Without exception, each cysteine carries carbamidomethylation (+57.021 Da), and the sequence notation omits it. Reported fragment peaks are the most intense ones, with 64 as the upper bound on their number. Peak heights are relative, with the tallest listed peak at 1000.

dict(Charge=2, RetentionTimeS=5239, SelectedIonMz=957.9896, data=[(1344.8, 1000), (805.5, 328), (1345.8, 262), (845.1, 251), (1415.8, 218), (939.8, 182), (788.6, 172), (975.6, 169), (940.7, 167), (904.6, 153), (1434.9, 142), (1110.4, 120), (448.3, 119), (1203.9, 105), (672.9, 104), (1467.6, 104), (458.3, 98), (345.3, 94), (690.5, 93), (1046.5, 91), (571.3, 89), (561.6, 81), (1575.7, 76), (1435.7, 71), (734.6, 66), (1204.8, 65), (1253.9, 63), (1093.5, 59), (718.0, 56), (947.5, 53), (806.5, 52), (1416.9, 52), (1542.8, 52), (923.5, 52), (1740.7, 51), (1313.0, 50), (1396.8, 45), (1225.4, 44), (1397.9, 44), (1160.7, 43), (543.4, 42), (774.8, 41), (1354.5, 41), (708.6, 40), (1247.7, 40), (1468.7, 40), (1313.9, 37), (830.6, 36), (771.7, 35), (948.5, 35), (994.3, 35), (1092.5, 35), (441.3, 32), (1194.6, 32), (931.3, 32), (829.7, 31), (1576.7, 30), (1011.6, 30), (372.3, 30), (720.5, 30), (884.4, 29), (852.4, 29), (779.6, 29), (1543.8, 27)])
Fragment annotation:
448.3 → y3
561.6 → y4
571.3 → b5
672.9 → y12²⁺
690.5 → y5
708.6 → y13²⁺
788.6 → y14²⁺
805.5 → y6
806.5 → y6 M+1
845.1 → y15²⁺
852.4 → b8-NH3
904.6 → y7
923.5 → b9-NH3
975.6 → y8
1011.6 → b10
1046.5 → y9
1093.5 → b11-NH3
1110.4 → b11
1160.7 → y10
1247.7 → y11
1344.8 → y12
1345.8 → y12 M+1
1415.8 → y13
1416.9 → y13 M+1
1467.6 → b14
1468.7 → b14 M+1
1575.7 → y14
1576.7 → y14 M+1
Candidates:
1. ILICAPSNAAVDEICLR [0.99]
Modified residues: only the fixed ones
Elemental formula: C81H139N23O26S2
Monoisotopic mass: 1913.9703 Da
Precursor mass error: -3.0 ppm
Intensity explained: 65%
Cleavages seen: 13 of 16
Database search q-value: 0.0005
Protein: Helicase SEN1 (SEN1, Q00416)
Residues: 1406-1422
Taxon: Saccharomyces cerevisiae
Observed mass: 1913.965 Da

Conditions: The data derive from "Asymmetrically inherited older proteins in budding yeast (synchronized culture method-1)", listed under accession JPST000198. Material from Saccharomyces cerevisiae was analysed. The sample: material: mother cells; treatment: alpha-factor synchronization; time: one cell cycle after G1 release; fraction: fraction 4. Protein digestion was performed with trypsin. Measurements were performed with LTQ Orbitrap as the instrument. The fragment scans are low resolution (about ±0.5 m/z).